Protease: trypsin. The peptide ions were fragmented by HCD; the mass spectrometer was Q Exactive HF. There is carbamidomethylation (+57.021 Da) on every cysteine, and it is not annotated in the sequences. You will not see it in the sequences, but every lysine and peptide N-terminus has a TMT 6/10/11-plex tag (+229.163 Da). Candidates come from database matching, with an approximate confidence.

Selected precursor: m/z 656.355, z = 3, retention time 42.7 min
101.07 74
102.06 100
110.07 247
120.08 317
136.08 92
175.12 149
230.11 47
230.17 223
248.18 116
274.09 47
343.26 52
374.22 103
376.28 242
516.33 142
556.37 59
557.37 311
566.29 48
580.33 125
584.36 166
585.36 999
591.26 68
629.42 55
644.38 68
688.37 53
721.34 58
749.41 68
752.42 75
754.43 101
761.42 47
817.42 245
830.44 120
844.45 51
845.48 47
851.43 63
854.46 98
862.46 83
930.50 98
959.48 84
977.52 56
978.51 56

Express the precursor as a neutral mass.
Taking the proton mass 1.00728 off the m/z and then multiplying by 3 gives 1966.043 Da.

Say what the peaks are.
817.42 → b5
376.28 → y1
230.17 → intact tag
516.33 → y3-CH4SO
580.33 → y3
102.06 → E immonium
930.50 → b6
101.07 → Q immonium
629.42 → y4-CH4SO
688.37 → b4
343.26 → b1

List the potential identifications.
{"LTDEELQTDLGM(+15.99)K": "very strong, 99%"}

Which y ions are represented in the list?
y1 and y3.

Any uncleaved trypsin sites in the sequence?
It has none.